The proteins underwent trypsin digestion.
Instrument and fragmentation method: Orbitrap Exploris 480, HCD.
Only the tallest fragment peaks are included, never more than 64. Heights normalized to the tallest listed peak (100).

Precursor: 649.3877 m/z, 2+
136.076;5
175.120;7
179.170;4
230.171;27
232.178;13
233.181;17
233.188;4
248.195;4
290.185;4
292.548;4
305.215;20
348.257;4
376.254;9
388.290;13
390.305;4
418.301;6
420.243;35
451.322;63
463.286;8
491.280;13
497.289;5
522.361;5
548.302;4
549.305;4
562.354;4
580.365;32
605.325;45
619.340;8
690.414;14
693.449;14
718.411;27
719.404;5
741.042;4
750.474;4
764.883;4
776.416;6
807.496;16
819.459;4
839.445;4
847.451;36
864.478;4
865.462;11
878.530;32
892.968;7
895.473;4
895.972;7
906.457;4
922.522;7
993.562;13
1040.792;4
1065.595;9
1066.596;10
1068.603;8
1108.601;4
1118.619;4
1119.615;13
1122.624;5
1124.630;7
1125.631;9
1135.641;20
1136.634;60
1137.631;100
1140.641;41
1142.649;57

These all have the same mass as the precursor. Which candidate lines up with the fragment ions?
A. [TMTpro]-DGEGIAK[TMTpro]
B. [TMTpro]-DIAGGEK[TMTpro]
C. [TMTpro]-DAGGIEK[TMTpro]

[TMTpro]-DAGGIEK[TMTpro] (C). Count of matched b and y ions: 6 for A, 6 for B and 12 for C.

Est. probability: 0.99
Interpreted peaks:
- y1, 451.322
- y2, 580.365
- y3, 693.449
- y4, 750.474
- y5, 807.496
- y6, 878.530
- b1, 420.243
- b2, 491.280
- b3, 548.302
- b4, 605.325
- b5, 718.411
- b6, 847.451
- y2-H2O, 562.354
- a2, 463.286
- a5, 690.414
- a6, 819.459
- tag ion, 305.215